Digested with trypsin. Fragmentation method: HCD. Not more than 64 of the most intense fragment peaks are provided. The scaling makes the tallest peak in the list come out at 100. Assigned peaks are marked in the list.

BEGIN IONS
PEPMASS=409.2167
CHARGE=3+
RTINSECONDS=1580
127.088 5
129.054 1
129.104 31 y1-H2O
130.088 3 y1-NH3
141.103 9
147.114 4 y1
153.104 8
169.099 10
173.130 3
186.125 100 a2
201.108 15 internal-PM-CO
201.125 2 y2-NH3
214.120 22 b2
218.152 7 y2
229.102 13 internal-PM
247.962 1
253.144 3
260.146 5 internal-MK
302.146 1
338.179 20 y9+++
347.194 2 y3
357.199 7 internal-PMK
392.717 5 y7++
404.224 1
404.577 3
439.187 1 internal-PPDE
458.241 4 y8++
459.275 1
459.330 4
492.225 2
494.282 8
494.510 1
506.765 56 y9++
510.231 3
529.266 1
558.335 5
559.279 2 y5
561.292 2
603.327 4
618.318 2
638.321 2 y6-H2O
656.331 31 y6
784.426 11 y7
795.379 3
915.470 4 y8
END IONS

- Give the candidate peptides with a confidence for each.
  NVPMKPPDEAK
Chance of being right: 0.99